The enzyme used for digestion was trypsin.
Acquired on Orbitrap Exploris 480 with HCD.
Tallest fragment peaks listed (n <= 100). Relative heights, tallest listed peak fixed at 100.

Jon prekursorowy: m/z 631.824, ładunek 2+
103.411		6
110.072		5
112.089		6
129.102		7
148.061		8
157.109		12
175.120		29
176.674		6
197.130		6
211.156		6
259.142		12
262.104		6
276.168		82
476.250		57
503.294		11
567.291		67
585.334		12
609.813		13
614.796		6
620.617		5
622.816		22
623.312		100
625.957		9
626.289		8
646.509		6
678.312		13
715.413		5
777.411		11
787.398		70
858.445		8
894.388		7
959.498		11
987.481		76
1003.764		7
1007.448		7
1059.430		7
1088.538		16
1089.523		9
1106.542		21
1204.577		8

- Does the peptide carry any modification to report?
  No modification to report.

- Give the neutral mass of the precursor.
  (m/z − 1.00728) × 2 = 1261.633 Da.

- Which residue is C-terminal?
  Residue: arginine (R).

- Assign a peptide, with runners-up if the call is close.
  #1 RVLSESDAETR, probability 99%

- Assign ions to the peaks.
  112.089 -> imm(R-NH3), 157.109 -> y1-H2O, 175.120 -> y1, 259.142 -> y2-NH3, 276.168 -> y2, 476.250 -> y4, 585.334 -> b5, 622.816 -> prec-H2O 2+, 623.312 -> prec-NH3 2+, 678.312 -> y6, 787.398 -> b7, 858.445 -> b8, 894.388 -> y8, 987.481 -> b9, 1088.538 -> b10, 1089.523 -> y10-NH3, 1106.542 -> y10

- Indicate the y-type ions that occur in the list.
  y1, y2, y4, y6, y8 and y10.

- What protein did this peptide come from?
  Universal stress protein (DEACI_0468, A0A8S0W6G9), residues 93 to 103.

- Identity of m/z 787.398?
  You are looking at b7 at m/z 787.398, which corresponds to the first 7 residues (RVLSESD), charge 1+.

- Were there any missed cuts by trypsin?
  After R1; 1 in total.